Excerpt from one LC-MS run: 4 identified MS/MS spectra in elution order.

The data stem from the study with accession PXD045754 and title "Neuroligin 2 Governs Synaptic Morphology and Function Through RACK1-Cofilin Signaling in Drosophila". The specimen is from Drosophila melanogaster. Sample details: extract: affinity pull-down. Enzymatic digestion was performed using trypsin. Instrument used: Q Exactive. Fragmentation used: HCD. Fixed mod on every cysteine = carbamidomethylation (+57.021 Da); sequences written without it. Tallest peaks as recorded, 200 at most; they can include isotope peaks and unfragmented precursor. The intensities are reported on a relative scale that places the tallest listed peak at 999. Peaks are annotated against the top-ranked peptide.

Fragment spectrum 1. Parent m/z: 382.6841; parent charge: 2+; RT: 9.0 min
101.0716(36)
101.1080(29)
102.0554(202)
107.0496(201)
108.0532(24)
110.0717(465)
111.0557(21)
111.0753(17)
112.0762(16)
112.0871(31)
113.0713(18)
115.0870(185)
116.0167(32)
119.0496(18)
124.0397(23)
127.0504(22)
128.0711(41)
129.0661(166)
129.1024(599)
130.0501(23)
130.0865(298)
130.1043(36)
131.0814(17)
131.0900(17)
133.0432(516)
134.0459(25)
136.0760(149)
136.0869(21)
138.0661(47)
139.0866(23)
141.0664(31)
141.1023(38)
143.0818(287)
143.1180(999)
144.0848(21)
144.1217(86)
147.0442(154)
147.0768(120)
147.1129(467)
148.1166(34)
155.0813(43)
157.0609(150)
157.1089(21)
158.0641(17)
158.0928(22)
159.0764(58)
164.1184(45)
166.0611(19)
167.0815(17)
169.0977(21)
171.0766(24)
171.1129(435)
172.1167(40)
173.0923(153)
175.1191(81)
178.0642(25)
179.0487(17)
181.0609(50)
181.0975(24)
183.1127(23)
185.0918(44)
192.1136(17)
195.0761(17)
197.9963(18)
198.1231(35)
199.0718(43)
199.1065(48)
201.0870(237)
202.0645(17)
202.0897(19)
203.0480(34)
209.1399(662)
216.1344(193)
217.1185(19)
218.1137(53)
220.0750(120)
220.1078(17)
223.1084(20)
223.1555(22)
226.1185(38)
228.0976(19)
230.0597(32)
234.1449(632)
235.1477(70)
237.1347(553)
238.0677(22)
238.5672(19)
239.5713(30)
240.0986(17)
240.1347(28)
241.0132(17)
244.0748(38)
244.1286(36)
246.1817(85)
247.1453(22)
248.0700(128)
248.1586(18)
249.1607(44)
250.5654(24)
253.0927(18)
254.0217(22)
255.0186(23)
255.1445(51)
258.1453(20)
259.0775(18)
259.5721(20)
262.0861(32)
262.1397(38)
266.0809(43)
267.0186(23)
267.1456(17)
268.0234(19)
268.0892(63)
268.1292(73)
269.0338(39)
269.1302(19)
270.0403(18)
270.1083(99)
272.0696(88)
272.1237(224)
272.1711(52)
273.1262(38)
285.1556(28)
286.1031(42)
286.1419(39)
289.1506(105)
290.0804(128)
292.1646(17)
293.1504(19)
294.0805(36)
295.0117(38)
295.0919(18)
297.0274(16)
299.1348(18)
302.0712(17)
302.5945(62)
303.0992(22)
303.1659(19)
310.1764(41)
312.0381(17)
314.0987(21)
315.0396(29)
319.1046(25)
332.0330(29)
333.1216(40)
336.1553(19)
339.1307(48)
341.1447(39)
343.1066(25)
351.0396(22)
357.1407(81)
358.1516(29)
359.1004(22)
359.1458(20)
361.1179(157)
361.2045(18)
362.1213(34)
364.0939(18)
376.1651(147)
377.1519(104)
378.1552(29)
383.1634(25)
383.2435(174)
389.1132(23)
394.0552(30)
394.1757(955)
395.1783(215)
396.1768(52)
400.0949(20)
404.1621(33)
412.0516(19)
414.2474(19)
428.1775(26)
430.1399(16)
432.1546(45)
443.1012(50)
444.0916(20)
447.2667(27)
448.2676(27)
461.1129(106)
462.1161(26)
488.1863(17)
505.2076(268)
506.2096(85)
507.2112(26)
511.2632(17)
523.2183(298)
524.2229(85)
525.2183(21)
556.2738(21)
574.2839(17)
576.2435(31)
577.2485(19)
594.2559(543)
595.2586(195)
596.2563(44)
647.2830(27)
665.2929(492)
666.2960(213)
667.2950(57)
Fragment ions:
147.11 y1
234.14 y2
394.18 y3
523.22 y4
594.26 y5
665.29 y6
171.11 b2
129.10 y1-H2O
130.09 y1-NH3
216.13 y2-H2O
217.12 y2-NH3
376.17 y3-H2O
377.15 y3-NH3
505.21 y4-H2O
576.24 y5-H2O
647.28 y6-H2O
143.12 a2
115.09 internal AA-CO
143.08 internal AA
173.09 internal AE-CO
201.09 internal AE
220.08 internal CS-CO
230.06 internal CS-H2O
248.07 internal CS
262.09 internal EC-CO
272.07 internal EC-H2O
272.12 internal AAE
290.08 internal EC
343.11 internal AEC-H2O
361.12 internal AEC
432.15 internal AAEC
101.11 K immonium
102.06 E immonium
133.04 C(cam) immonium
130.10 y1-H2O isotope
131.09 y1-NH3 isotope
134.05 C(cam) immonium isotope
144.08 internal AA isotope
144.12 a2 isotope
148.12 y1 isotope
172.12 b2 isotope
202.09 internal AE isotope
235.15 y2 isotope
273.13 internal AAE isotope
362.12 internal AEC isotope
378.16 y3-NH3 isotope
395.18 y3 isotope
506.21 y4-H2O isotope
507.21 y4-H2O 2nd isotope
524.22 y4 isotope
577.25 y5-H2O isotope
595.26 y5 isotope
596.26 y5 2nd isotope
666.30 y6 isotope
667.30 y6 2nd isotope
Best candidate: VAAECSK
Estimated confidence: 99%
Other contenders: none
Formula: C30H53N9O12S; Precursor mass error: +0.3 ppm

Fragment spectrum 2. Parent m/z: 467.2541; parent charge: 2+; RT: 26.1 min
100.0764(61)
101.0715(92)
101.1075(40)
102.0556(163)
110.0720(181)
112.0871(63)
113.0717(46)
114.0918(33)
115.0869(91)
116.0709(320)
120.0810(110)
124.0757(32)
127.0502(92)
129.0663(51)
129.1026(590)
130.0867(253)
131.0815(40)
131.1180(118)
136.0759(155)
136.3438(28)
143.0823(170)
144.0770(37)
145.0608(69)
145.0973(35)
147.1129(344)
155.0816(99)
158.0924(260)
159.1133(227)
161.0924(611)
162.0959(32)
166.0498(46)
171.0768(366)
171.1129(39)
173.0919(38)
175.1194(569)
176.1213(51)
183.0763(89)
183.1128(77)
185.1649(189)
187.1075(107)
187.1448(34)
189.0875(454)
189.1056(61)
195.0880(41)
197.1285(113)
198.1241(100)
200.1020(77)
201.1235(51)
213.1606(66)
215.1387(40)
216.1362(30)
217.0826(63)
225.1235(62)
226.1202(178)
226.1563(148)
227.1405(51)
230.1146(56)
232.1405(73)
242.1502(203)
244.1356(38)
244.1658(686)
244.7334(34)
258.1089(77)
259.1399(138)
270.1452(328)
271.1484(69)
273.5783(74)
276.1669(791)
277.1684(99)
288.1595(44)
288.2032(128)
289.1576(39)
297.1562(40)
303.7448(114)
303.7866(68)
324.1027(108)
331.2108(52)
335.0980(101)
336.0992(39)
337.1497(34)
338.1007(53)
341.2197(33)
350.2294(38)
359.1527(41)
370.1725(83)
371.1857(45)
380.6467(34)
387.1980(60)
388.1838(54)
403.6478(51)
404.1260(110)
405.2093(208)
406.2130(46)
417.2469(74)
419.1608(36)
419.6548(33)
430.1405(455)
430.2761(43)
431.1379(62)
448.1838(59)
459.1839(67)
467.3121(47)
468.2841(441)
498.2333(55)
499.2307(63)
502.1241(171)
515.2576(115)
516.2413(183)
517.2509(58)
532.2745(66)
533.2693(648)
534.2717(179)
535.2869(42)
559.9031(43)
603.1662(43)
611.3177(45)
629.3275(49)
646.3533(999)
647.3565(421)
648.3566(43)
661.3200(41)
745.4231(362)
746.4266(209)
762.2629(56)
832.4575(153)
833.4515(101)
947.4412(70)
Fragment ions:
175.12 y1
276.17 y2
405.21 y3
533.27 y4
646.35 y5
745.42 y6
832.46 y7
189.09 b2
288.16 b3
158.09 y1-NH3
259.14 y2-NH3
387.20 y3-H2O
388.18 y3-NH3
515.26 y4-H2O
516.24 y4-NH3
629.33 y5-NH3
171.08 b2-H2O
270.15 b3-H2O
161.09 a2
159.11 internal SV-CO
185.16 internal VL-CO
187.11 internal SV
213.16 internal VL
230.11 internal QE-CO
242.15 internal LQ
258.11 internal QE
341.22 internal VLQ
101.07 Q immonium
102.06 E immonium
112.09 R-NH3 immonium
162.10 a2 isotope
176.12 y1 isotope
271.15 b3-H2O isotope
277.17 y2 isotope
406.21 y3 isotope
534.27 y4 isotope
647.36 y5 isotope
648.36 y5 2nd isotope
746.43 y6 isotope
Best candidate: TSVLQETR
Estimated confidence: 99%
Other contenders: none
Formula: C38H68N12O15; Precursor mass error: +1.0 ppm
Further peaks fit a co-eluting peptide: IDKPGAASEDELR, 3+, precursor 467.57. Ions: y2 288.20, y3 417.25, y4 532.27, y5 661.32, y9 947.44

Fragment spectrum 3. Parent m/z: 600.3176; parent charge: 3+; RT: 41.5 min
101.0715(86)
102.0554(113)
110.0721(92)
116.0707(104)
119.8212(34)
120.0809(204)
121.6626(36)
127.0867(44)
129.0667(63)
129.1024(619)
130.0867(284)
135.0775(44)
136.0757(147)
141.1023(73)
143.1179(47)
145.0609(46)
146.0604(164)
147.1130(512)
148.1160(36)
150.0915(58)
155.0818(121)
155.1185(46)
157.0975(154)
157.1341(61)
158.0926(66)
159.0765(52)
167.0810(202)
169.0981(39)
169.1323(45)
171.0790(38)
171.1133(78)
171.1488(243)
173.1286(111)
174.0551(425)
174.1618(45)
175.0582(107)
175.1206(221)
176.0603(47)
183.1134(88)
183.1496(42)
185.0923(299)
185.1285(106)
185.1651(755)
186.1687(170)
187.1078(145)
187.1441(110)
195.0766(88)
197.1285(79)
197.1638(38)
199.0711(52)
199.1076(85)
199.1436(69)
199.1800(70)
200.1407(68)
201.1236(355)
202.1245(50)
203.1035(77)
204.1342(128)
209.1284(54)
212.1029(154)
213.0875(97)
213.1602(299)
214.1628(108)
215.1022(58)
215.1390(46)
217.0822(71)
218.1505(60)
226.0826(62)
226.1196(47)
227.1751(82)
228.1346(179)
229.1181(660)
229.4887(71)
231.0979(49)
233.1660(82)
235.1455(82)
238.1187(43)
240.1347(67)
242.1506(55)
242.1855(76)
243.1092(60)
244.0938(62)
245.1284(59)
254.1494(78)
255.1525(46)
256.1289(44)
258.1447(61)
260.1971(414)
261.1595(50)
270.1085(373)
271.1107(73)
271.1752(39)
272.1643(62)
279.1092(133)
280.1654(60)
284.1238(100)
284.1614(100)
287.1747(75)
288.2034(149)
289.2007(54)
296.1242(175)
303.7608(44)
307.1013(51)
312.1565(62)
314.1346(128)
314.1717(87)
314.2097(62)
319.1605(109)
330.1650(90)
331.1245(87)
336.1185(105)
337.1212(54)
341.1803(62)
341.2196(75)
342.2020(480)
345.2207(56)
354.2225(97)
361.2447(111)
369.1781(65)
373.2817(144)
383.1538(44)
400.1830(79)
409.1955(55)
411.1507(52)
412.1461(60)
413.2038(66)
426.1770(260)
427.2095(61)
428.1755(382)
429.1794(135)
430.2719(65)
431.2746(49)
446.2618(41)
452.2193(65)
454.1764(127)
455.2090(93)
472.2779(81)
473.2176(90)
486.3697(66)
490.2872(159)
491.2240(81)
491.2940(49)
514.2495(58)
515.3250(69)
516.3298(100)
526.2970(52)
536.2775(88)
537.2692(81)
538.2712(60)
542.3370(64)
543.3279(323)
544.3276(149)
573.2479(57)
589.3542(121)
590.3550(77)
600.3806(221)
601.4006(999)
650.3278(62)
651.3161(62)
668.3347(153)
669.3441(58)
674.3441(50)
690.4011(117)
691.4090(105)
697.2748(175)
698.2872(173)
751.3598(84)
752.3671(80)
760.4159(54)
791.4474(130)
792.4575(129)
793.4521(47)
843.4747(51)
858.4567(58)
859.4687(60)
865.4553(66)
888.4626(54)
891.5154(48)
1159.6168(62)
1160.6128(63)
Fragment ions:
147.11 y1
260.20 y2
361.24 y3
490.29 y4
589.35 y5
690.40 y6
791.45 y7
1159.62 y11
213.16 b2
129.10 y1-H2O
130.09 y1-NH3
242.19 y2-H2O
472.28 y4-H2O
185.17 a2
102.06 E immonium
148.12 y1 isotope
186.17 a2 isotope
214.16 b2 isotope
491.29 y4 isotope
590.36 y5 isotope
691.41 y6 isotope
792.46 y7 isotope
1160.61 y11 isotope
Best candidate: IVPSENPGDVTTVETIK
Estimated confidence: 99%
Other contenders: none
Formula: C78H131N19O29; Precursor mass error: -2.8 ppm

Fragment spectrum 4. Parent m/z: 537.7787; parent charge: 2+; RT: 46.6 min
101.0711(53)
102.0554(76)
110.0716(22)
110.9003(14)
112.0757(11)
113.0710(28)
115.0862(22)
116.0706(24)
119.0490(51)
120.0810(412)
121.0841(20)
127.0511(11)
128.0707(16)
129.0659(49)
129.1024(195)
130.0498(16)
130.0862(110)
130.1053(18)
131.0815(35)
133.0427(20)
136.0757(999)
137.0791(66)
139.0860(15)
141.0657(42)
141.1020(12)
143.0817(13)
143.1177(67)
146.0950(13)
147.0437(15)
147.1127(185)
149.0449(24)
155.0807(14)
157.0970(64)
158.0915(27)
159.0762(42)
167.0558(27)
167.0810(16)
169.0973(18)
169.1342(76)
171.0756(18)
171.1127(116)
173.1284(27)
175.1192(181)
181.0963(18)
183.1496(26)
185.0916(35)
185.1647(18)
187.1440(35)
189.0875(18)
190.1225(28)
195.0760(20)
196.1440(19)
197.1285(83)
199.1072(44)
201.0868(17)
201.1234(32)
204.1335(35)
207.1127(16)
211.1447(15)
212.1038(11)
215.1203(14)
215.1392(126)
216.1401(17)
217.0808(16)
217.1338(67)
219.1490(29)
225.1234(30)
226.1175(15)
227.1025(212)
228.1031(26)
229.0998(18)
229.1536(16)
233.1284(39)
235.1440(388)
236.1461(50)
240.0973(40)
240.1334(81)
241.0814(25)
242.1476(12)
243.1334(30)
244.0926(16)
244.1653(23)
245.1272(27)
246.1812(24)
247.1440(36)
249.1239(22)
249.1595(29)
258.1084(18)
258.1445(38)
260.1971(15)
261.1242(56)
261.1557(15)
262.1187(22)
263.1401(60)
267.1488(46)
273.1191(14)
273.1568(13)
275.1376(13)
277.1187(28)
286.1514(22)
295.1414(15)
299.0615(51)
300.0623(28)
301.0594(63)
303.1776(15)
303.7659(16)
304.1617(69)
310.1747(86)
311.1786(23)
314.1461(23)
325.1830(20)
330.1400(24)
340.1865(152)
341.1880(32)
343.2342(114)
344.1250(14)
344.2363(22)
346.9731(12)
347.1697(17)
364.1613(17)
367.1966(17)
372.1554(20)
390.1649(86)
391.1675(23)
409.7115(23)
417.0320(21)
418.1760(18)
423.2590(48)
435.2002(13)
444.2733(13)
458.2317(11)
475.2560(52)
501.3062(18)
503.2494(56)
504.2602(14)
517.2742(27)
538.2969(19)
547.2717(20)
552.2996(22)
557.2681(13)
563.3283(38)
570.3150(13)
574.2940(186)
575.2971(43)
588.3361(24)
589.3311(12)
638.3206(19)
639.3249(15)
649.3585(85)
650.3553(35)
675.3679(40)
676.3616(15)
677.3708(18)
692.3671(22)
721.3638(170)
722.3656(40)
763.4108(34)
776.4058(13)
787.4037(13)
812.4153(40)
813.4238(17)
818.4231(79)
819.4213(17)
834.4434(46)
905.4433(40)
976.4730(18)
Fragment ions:
147.11 y1
310.17 y2
423.26 y3
552.30 y4
649.36 y5
325.18 y5²⁺
812.42 y6
263.14 b2
129.10 y1-H2O
130.09 y1-NH3
245.13 b2-H2O
235.14 a2
340.19 internal PEL
372.16 internal YPE-H2O
390.16 internal YPE
503.25 internal YPEL
102.06 E immonium
136.08 Y immonium
130.11 y1-H2O isotope
137.08 Y immonium isotope
236.15 a2 isotope
311.18 y2 isotope
341.19 internal PEL isotope
391.17 internal YPE isotope
813.42 y6 isotope
Best candidate: YVYPELYK
Estimated confidence: 98%
Other contenders: none
Formula: C54H75N9O14; Precursor mass error: -0.5 ppm